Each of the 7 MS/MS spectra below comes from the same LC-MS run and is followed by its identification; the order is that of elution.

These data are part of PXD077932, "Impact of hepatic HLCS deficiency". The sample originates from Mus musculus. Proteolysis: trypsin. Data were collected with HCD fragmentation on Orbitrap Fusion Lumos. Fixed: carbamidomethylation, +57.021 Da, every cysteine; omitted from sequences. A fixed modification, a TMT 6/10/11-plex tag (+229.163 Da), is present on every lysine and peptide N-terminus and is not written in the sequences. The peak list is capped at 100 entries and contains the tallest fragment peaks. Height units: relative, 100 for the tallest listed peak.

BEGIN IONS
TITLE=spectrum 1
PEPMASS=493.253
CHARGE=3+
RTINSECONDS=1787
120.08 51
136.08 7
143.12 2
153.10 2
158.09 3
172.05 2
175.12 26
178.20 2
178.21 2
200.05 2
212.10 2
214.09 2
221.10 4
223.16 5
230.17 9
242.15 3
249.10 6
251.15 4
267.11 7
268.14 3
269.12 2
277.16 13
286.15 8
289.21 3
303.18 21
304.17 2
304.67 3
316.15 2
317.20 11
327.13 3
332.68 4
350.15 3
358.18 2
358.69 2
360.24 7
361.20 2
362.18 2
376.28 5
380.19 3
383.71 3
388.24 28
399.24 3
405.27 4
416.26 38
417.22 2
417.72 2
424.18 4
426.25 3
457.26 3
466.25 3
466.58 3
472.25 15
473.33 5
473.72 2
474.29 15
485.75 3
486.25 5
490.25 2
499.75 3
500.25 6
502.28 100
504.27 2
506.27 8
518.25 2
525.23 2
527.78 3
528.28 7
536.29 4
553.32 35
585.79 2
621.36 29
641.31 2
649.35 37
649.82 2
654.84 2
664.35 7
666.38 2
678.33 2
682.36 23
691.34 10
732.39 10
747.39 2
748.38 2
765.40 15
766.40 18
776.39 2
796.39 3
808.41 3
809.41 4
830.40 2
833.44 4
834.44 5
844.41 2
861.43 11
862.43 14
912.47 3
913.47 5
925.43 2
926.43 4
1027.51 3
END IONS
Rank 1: SANFM[Oxidation]EHIQR (0.99)
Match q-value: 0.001
Peaks accounted for: 120.08 F immonium | 158.09 y1-17 | 175.12 y1 | 223.16 internal HI-28 | 230.17 whole tag | 242.15 internal IQ | 249.10 internal EH-18 | 251.15 internal HI | 267.11 internal EH | 277.16 y4^2 | 286.15 y2-17 | 289.21 a1 | 303.18 y2 | 317.20 b1 | 332.68 y5-18^2 | 360.24 a2 | 362.18 internal EHI-18 | 380.19 internal EHI | 388.24 b2 | 399.24 y3-17 | 416.26 y3 | 474.29 a3 | 502.28 b3 | 536.29 y4-17 | 553.32 y4 | 621.36 a4 | 649.35 b4 | 664.35 y5-18 | 682.36 y5 | 732.39 b5-64 | 765.40 y6-64 | 796.39 b5 | 861.43 b6-64 | 912.47 y7-64 | 925.43 b6

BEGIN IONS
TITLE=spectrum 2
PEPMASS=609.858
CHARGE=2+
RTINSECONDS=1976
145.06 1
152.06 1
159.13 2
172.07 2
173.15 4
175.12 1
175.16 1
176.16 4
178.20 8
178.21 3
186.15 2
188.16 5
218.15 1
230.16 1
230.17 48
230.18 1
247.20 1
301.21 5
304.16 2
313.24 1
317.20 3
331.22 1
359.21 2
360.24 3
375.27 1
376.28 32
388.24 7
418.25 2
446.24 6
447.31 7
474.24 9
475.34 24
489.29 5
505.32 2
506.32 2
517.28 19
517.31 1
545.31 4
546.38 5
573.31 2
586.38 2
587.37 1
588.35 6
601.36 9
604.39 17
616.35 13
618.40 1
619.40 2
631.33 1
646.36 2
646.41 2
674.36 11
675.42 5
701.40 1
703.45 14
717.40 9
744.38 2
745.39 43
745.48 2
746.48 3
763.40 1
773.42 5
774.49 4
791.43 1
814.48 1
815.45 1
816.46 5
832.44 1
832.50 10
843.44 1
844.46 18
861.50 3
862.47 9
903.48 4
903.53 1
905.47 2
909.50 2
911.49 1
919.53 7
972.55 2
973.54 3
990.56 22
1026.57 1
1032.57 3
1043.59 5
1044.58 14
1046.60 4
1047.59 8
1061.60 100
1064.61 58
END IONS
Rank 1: EDVGNVK (0.90)
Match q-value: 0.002
Peaks accounted for: 230.17 whole tag | 331.22 a1 | 359.21 b1 | 376.28 y1 | 446.24 a2 | 474.24 b2 | 475.34 y2 | 545.31 a3 | 573.31 b3 | 646.41 y4 | 744.38 b5 | 745.48 y5 | 815.45 a6 | 843.44 b6

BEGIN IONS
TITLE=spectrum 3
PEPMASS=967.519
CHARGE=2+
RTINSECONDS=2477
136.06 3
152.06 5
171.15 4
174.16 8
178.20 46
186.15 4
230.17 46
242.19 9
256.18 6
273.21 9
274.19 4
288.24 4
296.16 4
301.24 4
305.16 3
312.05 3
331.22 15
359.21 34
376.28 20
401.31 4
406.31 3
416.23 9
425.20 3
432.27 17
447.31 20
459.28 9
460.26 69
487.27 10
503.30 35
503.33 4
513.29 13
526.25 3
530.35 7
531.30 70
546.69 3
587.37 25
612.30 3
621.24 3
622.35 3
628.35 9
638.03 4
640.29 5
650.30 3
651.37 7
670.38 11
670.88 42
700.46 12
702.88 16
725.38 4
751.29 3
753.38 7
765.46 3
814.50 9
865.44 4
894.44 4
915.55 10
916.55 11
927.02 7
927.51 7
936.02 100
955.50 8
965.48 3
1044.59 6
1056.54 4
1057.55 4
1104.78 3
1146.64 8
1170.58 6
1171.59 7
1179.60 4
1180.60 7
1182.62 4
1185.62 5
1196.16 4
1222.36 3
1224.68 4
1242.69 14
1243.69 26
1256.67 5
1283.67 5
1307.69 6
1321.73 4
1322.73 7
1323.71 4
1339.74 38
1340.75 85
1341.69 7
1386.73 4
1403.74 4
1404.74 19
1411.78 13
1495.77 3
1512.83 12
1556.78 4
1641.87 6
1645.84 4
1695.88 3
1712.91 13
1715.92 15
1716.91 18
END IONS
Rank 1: ETAPPTETNLGM[Oxidation]AK (0.99)
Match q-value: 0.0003
Peaks accounted for: 230.17 whole tag | 296.16 internal PPT | 331.22 a1 | 359.21 b1 | 376.28 y1 | 425.20 internal PPTE | 432.27 a2 | 447.31 y2 | 460.26 b2 | 503.30 a3 | 513.29 b3-18 | 526.25 internal PPTET | 530.35 y3-64 | 531.30 b3 | 587.37 y4-64 | 628.35 b4 | 640.29 internal PPTETN | 651.37 y4 | 700.46 y5-64 | 814.50 y6-64 | 915.55 y7-64 | 916.55 y7-64+i | 955.50 b7 | 1044.59 y8-64 | 1056.54 b8 | 1057.55 b8+i | 1170.58 b9 | 1171.59 b9+i | 1242.69 y10-64 | 1283.67 b10 | 1339.74 y11-64 | 1403.74 y11

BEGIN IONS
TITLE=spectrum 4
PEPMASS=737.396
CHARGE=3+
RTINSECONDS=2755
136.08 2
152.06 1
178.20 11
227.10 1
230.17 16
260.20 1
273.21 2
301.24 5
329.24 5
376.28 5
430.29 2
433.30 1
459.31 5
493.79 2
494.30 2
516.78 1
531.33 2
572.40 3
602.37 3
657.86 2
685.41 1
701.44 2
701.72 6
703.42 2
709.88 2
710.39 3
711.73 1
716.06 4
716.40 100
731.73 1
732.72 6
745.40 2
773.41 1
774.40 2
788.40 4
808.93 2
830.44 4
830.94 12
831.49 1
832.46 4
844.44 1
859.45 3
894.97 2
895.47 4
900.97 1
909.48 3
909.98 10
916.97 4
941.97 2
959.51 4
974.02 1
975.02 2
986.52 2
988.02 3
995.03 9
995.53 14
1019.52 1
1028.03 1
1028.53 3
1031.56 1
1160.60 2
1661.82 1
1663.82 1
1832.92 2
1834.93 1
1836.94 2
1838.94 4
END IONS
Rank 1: VTTATEQAEREEIM[Oxidation]K (0.90)
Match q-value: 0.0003
Peaks accounted for: 230.17 whole tag | 301.24 a1 | 329.24 b1 | 376.28 y1 | 430.29 b2 | 459.31 y2-64 | 516.78 y6-18^2 | 531.33 b3 | 572.40 y3-64 | 602.37 b4 | 685.41 b5-18 | 701.44 y4-64 | 703.42 b5 | 716.06 precursor-64^3 | 832.46 b6 | 844.44 b13^2 | 1031.56 b8 | 1160.60 b9

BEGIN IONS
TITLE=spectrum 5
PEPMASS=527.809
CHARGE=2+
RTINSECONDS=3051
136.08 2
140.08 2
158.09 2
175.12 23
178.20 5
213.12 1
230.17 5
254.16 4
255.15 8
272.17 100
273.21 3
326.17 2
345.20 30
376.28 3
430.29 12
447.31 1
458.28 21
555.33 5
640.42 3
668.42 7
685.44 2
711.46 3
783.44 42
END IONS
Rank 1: DLPLDPR (0.99)
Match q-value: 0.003
Peaks accounted for: 158.09 y1-17 | 175.12 y1 | 230.17 whole tag | 254.16 y2-18 | 255.15 y2-17 | 272.17 y2 | 326.17 internal PLD | 345.20 b1 | 430.29 a2 | 458.28 b2 | 555.33 b3 | 640.42 a4 | 668.42 b4 | 783.44 b5

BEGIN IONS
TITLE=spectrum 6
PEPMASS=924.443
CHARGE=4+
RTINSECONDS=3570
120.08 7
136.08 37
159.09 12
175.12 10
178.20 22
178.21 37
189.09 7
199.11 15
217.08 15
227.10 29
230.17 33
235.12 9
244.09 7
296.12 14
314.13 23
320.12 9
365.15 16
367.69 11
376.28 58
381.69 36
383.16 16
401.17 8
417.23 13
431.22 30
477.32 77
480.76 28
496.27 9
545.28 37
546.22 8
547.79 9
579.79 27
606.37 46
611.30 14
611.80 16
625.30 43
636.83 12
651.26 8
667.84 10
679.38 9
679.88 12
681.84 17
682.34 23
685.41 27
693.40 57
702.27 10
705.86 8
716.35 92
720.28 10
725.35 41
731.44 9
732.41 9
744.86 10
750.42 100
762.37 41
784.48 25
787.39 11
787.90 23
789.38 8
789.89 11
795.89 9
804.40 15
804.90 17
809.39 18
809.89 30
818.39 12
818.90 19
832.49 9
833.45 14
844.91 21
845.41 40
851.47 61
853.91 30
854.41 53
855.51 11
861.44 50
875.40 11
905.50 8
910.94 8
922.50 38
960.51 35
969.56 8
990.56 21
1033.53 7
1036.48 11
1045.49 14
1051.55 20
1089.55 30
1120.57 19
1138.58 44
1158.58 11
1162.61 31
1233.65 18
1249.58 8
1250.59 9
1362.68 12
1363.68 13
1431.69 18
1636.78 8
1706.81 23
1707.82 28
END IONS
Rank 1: EHEHVVECISWAPESSYSSISEATGSETK (0.99)
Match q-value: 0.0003
Peaks accounted for: 136.08 Y immonium | 159.09 W immonium | 189.09 internal ES-28 | 199.11 internal PE-28 | 217.08 internal ES | 227.10 internal PE | 230.17 whole tag | 296.12 internal PES-18 | 314.13 internal PES | 376.28 y1 | 381.69 b4^2 | 401.17 internal PESS | 417.23 y6-18^2 | 431.22 b5^2 | 477.32 y2 | 480.76 b6^2 | 496.27 b2 | 545.28 b7^2 | 606.37 y3 | 625.30 b8^2 | 651.26 internal PESSYS | 681.84 b9^2 | 682.34 b9^2+i | 693.40 y4 | 716.35 b10-18^2 | 725.35 b10^2 | 732.41 y5-18 | 750.42 y5 | 762.37 b4 | 809.39 b11-18^2 | 809.89 b11-18^2+i | 818.39 b11^2 | 818.90 b11^2+i | 833.45 y6-18 | 844.91 b12-18^2 | 845.41 b12-18^2+i | 851.47 y6 | 853.91 b12^2 | 854.41 b12^2+i | 861.44 b5 | 922.50 y7 | 960.51 b6 | 1033.53 y8-18 | 1051.55 y8 | 1089.55 b7 | 1120.57 y9-18 | 1138.58 y9 | 1233.65 y10-18 | 1249.58 b8 | 1250.59 b8+i | 1362.68 b9 | 1363.68 b9+i | 1431.69 b10-18 | 1706.81 b12 | 1707.82 b12+i

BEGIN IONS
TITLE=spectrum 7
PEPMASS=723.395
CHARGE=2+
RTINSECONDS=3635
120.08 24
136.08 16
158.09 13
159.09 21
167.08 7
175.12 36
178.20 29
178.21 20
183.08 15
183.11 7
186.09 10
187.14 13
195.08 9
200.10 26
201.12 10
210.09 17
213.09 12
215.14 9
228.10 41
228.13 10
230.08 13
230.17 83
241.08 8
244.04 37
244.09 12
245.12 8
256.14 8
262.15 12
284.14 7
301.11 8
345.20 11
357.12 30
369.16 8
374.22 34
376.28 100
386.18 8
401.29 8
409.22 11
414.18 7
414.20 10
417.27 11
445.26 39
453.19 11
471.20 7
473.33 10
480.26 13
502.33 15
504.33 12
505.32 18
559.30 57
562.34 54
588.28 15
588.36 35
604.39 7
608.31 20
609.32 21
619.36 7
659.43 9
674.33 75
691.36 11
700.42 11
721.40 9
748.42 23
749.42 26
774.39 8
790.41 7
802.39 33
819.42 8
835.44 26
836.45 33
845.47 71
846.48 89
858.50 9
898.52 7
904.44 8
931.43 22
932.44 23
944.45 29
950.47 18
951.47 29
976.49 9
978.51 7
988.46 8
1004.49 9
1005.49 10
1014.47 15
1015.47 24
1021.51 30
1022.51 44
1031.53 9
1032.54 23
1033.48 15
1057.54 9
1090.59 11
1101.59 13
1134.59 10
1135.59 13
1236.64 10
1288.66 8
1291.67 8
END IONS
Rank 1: DQDLQDILTR (0.90)
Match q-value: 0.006
Peaks accounted for: 158.09 y1-17 | 175.12 y1 | 230.17 whole tag | 345.20 b1 | 445.26 a2 | 502.33 y4 | 588.28 b3 | 858.50 y7 | 944.45 b6 | 1057.54 b7 | 1101.59 y9